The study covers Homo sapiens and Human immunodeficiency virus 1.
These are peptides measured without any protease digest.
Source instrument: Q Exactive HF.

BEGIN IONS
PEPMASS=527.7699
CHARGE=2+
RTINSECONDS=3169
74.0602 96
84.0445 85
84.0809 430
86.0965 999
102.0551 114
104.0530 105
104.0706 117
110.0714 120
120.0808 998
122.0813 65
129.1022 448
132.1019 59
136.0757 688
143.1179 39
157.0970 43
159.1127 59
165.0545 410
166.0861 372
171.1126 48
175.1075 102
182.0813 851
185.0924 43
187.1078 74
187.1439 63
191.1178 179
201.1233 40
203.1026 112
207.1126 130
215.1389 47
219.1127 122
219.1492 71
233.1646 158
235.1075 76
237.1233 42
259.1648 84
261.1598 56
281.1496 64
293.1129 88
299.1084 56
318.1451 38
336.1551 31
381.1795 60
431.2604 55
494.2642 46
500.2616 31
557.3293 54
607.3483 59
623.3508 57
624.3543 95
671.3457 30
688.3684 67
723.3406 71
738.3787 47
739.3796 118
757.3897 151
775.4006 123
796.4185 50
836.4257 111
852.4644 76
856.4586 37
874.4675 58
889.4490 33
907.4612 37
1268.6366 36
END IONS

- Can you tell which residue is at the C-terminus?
  Phenylalanine, symbol F.

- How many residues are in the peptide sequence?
  Residue count: 9.

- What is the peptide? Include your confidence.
  FAINRDTAF (highly likely)

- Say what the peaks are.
  immonium T (74.0602), immonium L/I (86.0965), immonium F (120.0808), y1 (166.0861), a2 (191.1178), b2 (219.1127), y2 (237.1233), y6 (723.3406), y7 (836.4257), b8 (889.4490), y8 (907.4612)